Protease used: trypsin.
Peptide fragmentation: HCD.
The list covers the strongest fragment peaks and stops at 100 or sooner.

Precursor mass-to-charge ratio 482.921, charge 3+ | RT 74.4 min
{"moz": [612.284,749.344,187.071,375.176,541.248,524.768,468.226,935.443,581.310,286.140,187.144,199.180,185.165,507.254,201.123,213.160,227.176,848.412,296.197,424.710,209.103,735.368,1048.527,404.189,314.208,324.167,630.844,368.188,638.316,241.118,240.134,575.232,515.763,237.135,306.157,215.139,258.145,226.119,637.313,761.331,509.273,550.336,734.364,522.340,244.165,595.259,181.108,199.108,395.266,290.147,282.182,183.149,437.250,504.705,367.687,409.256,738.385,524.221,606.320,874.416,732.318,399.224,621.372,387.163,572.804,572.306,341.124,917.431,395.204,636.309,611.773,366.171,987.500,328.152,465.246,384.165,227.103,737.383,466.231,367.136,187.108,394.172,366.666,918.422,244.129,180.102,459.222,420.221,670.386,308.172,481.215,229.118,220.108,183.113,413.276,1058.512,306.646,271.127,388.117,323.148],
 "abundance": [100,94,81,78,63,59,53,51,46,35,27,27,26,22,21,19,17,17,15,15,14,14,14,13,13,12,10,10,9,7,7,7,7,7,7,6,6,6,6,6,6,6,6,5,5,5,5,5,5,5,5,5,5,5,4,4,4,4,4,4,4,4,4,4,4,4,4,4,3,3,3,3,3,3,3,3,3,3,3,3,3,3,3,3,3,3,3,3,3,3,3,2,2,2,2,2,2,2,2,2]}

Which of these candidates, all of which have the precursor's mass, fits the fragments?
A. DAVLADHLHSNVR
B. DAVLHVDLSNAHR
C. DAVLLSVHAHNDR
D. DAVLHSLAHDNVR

Best fit: C
Matches (b and y ions) = 7 for A, 7 for B, 19 for C and 7 for D.

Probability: 0.99
Fragment ions:
ion	m/z
internal HA-28	181.108
internal LS-18	183.113
internal VL-28	185.165
b2	187.071
internal SV	187.108
internal LL-28	199.180
internal LS	201.123
internal HA	209.103
internal VL	213.160
internal LL	227.176
internal VH	237.135
a3	258.145
y4^2	271.127
b3	286.140
y2	290.147
internal LLS-18	296.197
internal SVH-18	306.157
y5^2	306.646
internal VHA	308.172
internal LLS	314.208
internal AHN	323.148
internal SVH	324.167
y6-18^2	366.171
y6-17^2	366.666
internal HND	367.136
y6^2	375.176
y3-17	387.163
internal SVHA	395.204
b4	399.224
y3	404.189
internal VLLS	413.276
y7^2	424.710
internal LSVH	437.250
y8-18^2	459.222
y8^2	468.226
y9-18^2	515.763
y4-17	524.221
y9^2	524.768
y4	541.248
y10-18^2	572.306
y10-18^2 M+1	572.804
y10^2	581.310
y5-17	595.259
y5	612.284
y11^2	630.844
y6-17	732.318
y6	749.344
y7	848.412
y8-18	917.431
y8-17	918.422
y8	935.443
y9	1048.527